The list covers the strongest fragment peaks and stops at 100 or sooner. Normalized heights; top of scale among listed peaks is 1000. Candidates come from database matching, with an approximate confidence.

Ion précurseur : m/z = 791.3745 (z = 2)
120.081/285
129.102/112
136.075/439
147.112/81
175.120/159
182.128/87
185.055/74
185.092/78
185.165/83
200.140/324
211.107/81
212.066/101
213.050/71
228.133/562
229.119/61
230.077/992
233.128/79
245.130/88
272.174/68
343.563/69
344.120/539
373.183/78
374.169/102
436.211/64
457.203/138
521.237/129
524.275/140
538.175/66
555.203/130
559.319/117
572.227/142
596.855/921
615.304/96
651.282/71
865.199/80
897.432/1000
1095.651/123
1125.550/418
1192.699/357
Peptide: DNNLDIPFEFTEK
Confidence in the match: almost certain, 99%
Modified residues: none | Formula: C71H104N16O25 | Cleavages seen: 7 of 12 | Measured neutral mass: 1580.734 Da
Interpreted peaks: Imm-F 120.08, y1-H2O 129.10, y1 147.11, int NL-CO 200.14, b2-H2O 212.07, b2-NH3 213.05, int NL 228.13, int LD 229.12, b2 230.08, int PF 245.13, b3 344.12, int PFE 374.17, b4 457.20, int PFEF 521.24, y4 524.28, b5-NH3 555.20, b5 572.23, y7 897.43, y9 1125.55

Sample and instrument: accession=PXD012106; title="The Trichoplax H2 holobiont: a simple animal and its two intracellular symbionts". The material is from Trichoplax sp. H2. Cleaved with trypsin. Instrument: Q Exactive; fragmentation: HCD.